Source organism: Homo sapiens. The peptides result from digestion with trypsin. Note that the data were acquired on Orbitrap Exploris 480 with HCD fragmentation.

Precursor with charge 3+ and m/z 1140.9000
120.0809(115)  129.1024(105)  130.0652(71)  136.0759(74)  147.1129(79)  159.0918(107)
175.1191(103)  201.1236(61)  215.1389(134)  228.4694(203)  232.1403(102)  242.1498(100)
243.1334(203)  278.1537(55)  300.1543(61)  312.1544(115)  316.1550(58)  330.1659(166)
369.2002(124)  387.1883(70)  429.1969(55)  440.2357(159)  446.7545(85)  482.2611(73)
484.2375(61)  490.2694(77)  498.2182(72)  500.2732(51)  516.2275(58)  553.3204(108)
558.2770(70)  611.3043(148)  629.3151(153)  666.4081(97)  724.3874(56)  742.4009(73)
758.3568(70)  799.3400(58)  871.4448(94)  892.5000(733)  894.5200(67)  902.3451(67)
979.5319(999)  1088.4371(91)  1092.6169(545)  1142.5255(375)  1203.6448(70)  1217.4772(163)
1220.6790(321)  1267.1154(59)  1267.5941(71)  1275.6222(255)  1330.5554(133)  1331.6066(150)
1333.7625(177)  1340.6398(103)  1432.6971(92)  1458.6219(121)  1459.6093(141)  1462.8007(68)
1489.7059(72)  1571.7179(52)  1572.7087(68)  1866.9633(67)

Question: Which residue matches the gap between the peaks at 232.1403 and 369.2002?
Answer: The difference is 137.0599, which corresponds to histidine (H), residue mass 137.0589.

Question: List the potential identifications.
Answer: {"LESLDALEPEEKAEDCWELQISPELLAHGR": 0.90}

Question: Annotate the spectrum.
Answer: y1 at 175.12, y2 at 232.14, y3 at 369.20, y4 at 440.24, y5 at 553.32, y6 at 666.41, y8 at 892.50, y8++ at 446.75, y9 at 979.53, y9++ at 490.27, y10 at 1092.62, y11 at 1220.68, y12 at 1333.76, y13 at 1462.80, y22++ at 1275.62, y26++ at 1489.71, b2 at 243.13, b3 at 330.17, b5 at 558.28, b6 at 629.32, b7 at 742.40, b8 at 871.44, y11-NH3 at 1203.64, y22-NH3++ at 1267.12, b3-H2O at 312.15, b6-H2O at 611.30, b7-H2O at 724.39, a2 at 215.14, SL internal at 201.12, LQ internal at 242.15, LDA internal at 300.15, EEK internal at 387.19, DALE internal at 429.20, PEEK internal at 484.24, immonium W at 159.09

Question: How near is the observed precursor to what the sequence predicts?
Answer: Referenced to the computed m/z of 1140.8924, the error is +6.6 ppm.